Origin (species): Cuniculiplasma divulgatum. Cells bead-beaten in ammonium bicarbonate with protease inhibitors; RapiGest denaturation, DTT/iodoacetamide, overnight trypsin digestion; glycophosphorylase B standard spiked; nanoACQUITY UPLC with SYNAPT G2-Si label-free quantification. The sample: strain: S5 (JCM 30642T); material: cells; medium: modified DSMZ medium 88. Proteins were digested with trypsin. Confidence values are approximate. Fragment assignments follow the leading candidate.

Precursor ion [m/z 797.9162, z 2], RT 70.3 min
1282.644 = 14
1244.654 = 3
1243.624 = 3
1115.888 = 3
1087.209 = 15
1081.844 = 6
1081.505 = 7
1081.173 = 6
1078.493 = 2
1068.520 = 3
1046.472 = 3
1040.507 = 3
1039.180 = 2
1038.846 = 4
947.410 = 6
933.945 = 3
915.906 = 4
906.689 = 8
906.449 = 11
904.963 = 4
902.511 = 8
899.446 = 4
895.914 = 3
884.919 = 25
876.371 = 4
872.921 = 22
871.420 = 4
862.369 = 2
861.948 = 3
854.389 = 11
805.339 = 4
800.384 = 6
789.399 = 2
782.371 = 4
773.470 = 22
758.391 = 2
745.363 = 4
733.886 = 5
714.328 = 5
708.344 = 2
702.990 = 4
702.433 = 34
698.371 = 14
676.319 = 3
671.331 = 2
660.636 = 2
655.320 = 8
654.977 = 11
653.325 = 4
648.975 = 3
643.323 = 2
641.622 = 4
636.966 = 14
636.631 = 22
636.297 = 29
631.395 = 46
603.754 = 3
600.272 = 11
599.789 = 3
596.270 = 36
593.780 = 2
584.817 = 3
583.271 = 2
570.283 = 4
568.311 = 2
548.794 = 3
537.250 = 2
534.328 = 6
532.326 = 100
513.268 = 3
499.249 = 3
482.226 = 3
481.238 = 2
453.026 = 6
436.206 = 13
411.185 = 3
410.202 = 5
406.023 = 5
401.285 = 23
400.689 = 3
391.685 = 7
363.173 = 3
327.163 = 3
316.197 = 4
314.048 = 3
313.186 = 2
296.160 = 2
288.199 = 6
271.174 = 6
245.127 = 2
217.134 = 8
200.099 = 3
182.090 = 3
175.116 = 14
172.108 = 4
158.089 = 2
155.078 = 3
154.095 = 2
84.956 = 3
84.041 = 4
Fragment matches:
y1 175.116
y2 288.199
y3 401.285
y4 532.326
y5 631.395
y6 702.433
y7 773.470
y9++ 513.268
y10++ 548.794
y12 1282.644
y13++ 698.371
y14++ 733.886
b3 313.186
b5 499.249
b6 570.283
b7 671.331
y2-NH3 271.174
b2-H2O 182.090
b3-NH3 296.160
b4-H2O 410.202
b4-NH3 411.185
b5-H2O 481.238
b5-NH3 482.226
b7-H2O 653.325
b8-NH3 805.339
b9-NH3 876.371
b10-NH3 947.410
b11-NH3 1046.472
a2 172.108
parent-NH3++ 789.399
Top candidate: QAIDAATEAAVMILR with a sodium ion in place of a proton (+21.982 Da); the site is not settled, probability 0.90
Observed mass: 1593.818 Da